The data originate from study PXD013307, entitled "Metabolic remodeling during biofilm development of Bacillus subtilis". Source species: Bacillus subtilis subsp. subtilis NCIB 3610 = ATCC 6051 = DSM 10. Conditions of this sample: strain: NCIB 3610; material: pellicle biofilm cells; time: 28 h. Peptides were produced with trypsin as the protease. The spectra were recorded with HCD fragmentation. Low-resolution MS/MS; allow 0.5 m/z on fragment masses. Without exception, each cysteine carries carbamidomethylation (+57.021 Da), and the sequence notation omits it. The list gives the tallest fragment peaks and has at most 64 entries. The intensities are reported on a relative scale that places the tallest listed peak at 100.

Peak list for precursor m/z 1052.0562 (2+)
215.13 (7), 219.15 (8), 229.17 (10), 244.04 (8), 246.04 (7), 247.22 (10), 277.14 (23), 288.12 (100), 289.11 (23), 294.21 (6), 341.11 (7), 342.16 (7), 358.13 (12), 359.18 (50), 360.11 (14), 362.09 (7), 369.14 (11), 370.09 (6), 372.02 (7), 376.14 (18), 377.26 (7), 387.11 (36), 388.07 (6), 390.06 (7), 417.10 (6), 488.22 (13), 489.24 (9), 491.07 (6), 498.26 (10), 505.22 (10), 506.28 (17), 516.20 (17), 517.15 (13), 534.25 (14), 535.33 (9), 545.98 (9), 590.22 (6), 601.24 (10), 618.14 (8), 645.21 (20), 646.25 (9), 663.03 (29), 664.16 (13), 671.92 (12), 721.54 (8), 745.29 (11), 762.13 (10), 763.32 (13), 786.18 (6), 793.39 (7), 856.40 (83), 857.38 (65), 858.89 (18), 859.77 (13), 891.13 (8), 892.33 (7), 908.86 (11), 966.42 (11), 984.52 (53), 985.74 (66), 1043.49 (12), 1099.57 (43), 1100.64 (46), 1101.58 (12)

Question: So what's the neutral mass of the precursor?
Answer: 2102.098 Da = 2 × (m/z − 1.00728).

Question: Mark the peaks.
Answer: 288.12 = b3; 856.40 = y8; 984.52 = y9; 359.18 = y3; 1099.57 = y10; 387.11 = b4; 645.21 = b6-H2O; 858.89 = y15(2+); 506.28 = a5; 516.20 = b5-H2O; 534.25 = b5; 360.11 = y3 13C; 488.22 = y4; 369.14 = b4-H2O; 966.42 = y17(2+) or y9-H2O; 601.24 = y5; 229.17 = y2-NH3; 646.25 = b6-H2O 13C; 246.04 = y2; 341.11 = y3-H2O; 388.07 = b4 13C

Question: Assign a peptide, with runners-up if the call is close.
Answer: TADVFEVEIDKPSALEIAR (prob. 99%)

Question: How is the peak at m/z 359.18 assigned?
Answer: m/z 359.18 represents y3, namely the last 3 residues (IAR), charge 1+.

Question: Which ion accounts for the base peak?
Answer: The peak at m/z 288.12 is b3: the first 3 residues (TAD), charge 1+.

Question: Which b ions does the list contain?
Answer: b3, b4 and b5.

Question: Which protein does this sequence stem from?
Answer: Holliday junction branch migration complex subunit RuvB (ruvB, O32055), residues 194 to 212.